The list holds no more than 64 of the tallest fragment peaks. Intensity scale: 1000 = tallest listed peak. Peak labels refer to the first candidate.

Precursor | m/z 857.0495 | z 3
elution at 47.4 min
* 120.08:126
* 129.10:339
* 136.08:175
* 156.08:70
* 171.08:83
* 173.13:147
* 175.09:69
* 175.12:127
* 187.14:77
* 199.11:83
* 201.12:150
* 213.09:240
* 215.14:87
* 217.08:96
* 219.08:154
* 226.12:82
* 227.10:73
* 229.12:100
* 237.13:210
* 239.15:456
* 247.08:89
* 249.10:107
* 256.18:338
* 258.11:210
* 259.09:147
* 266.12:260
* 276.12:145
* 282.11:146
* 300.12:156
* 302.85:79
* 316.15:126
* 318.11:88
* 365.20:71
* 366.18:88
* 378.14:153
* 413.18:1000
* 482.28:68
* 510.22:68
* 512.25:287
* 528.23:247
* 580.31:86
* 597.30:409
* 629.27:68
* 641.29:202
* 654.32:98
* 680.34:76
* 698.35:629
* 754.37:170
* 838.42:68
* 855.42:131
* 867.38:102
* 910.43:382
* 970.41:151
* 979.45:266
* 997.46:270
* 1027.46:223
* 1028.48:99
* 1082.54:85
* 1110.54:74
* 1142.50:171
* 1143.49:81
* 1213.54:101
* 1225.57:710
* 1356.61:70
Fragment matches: y2 +QE at 276.12 | y3 +H at 413.18 | y4 +V at 512.25 | y5 +E at 641.29 | y6 +L at 754.37 | y7 +T at 855.42 | y9 +GD at 1027.46 | y10 +D at 1142.50 | y11 +A at 1213.54 | b2 +VR at 256.18 | b4 +PE at 482.28 | b5 +D at 597.30 | b6 +T at 698.35 | b8 +PD at 910.43 | b9 +S at 997.46 | b10 +L at 1110.54 | b11 +D at 1225.57 | b12 +M at 1356.61 | y2-H2O at 258.11 | y2-NH3 at 259.09 | b2-NH3 at 239.15 | b2-NH3²⁺ at 120.08 | b6-H2O at 680.34 | b9-H2O at 979.45 | a10 at 1082.54 | int. SL-CO at 173.13 | int. TL-CO at 187.14 | int. TP at 199.11 | int. SL at 201.12 | int. PD at 213.09 | int. TL at 215.14 | int. DT at 217.08 | int. DM-CO at 219.08 | int. PE at 227.10 | int. LD at 229.12 | int. VH at 237.13 | int. DM at 247.08 | int. HQ at 266.12 | int. PDS-H2O at 282.11 | int. PDS at 300.12 | int. DSL at 316.15 | int. DMA at 318.11 | int. VHQ at 365.20 | int. EVH at 366.18 | int. PDSLD at 528.23
Peptide candidates: {"VRPEDTPDSLDMADGDTLEVHQE": "high, 99%"}
Formula: C105H165N29O44S | Error: -0.7 ppm | Share of listed intensity explained: 82% | Bonds covered: 17 of 22 | Precursor neutral mass: 2568.127 Da

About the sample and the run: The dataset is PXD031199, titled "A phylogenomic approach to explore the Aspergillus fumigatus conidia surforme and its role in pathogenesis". Sample details: material: conidial surface peptides (trypsin shaving); medium: potato dextrose agar. Digestion protease: trypsin. Tandem mass spectra were obtained on Q Exactive HF.